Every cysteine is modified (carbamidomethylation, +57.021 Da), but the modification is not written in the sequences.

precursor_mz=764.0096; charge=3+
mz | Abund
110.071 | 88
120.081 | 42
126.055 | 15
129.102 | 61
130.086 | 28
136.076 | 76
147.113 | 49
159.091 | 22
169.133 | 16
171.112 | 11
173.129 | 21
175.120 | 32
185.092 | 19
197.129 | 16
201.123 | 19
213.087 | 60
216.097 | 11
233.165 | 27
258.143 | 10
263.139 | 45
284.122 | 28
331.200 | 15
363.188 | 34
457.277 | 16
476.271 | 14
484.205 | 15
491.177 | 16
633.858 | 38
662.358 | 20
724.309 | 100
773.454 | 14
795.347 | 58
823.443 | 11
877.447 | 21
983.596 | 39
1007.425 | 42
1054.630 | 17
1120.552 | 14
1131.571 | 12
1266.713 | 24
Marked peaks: 147.113 y1 | 363.188 y3 | 476.271 y4 | 662.358 y5 | 877.447 y7 | 724.309 b6 | 795.347 b7 | 1007.425 b9 | 129.102 y1-18 | 130.086 y1-17 | 258.143 y2-18 | 284.122 int DAP | 491.177 int PDYD | 136.076 Y immonium | 159.091 W immonium
Top candidate: RYTMGDAPDYDQSQWLSEK
Reliability: high
Lower-ranked matches: -
PTMs: none; Chemical formula: C99H144N26O35S; Calculated mass: 2289.0008 Da; Precursor mass error: +2.7 ppm; Intensity explained: 48%; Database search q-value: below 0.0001; Precursor neutral mass: 2289.007 Da

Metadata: Organism(s): Oryctolagus cuniculus. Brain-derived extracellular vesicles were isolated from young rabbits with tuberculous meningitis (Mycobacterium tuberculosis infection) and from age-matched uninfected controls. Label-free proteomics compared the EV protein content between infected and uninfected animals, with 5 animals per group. Enzyme: trypsin. Instrument = Orbitrap Exploris 240.